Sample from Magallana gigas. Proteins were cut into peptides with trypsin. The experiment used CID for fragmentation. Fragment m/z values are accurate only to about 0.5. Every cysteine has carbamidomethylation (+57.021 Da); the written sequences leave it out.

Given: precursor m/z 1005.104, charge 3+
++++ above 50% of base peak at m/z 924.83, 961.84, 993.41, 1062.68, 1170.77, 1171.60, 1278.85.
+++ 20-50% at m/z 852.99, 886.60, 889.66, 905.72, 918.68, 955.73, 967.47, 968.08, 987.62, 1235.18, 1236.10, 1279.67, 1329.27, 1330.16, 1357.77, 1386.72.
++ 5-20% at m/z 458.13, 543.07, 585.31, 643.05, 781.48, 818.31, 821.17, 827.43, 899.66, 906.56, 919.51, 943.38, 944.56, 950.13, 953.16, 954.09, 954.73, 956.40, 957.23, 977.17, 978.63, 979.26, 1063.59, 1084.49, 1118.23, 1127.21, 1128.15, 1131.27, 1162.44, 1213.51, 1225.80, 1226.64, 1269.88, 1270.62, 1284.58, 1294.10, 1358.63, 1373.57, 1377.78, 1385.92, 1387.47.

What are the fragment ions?
585.31 -> y5; 827.43 -> y7 +EI; 956.40 -> y8 +E; 1084.49 -> y9 +K; 1213.51 -> y10 +E; 1284.58 -> y11 +A; 643.05 -> y11++; 821.17 -> y14++ +NLE; 889.66 -> y15++ +H; 1062.68 -> y18++ +SMQ; 1127.21 -> y19++ +E; 1170.77 -> y20++ +S; 1235.18 -> y21++ +E; 1278.85 -> y22++ +S; 1329.27 -> y23++ +T; 886.60 -> y23+++; 1357.77 -> y24++ +G; 905.72 -> y24+++; 924.83 -> y25+++ +G; 458.13 -> b5; 1373.57 -> b13; 1118.23 -> y19-H2O++; 957.23 -> y8 isotope

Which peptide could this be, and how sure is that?
[+42.0106]-AEGGTSESESMQHNLEAEKEEISGYMK
Match confidence: secure, 99%

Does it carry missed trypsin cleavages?
1 (after K19).

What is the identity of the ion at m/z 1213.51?
You are looking at y10 at m/z 1213.51, which corresponds to the last 10 residues (EKEEISGYMK), charge 1+.

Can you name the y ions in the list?
y5, y7, y8, y9, y10, y11, y14, y15, y18, y19, y20, y21, y22, y23, y24 and y25.